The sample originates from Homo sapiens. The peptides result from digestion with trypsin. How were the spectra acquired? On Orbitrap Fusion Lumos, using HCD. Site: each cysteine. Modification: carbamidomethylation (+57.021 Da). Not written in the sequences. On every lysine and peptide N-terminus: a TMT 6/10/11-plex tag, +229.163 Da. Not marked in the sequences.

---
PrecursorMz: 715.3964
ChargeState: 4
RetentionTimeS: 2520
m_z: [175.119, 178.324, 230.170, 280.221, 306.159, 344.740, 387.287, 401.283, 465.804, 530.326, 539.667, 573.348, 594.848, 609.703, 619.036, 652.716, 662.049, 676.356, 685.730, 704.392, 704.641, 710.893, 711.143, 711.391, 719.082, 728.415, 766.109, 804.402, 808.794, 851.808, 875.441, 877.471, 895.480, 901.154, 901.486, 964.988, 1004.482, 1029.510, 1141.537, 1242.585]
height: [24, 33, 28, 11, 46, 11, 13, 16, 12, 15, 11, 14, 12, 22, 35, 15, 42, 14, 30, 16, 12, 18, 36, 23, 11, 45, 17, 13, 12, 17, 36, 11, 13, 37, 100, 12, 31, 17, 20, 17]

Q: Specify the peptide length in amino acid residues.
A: 18 residues in total.

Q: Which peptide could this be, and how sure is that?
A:
1) KTLEEEAKTHEAQIQEMR - 0.99

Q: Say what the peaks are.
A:
- y1, 175.119
- y2, 306.159
- y6, 804.402
- y7, 875.441
- y8, 1004.482
- y9, 1141.537
- y10, 1242.585
- y14^2, 964.988
- y15^2, 1029.510
- b2^2, 344.740
- b3^2, 401.283
- b4^2, 465.804
- b5^2, 530.326
- b6^2, 594.848
- b8^3, 539.667
- b9^3, 573.348
- b10^3, 619.036
- b11^3, 662.049
- b12^3, 685.730
- b13^3, 728.415
- b14^3, 766.109
- b15^3, 808.794
- b16^3, 851.808
- precursor-H2O^4, 710.893
- precursor-NH3^4, 711.143
- intact tag, 230.170
- precursor-NH3^4+i, 711.391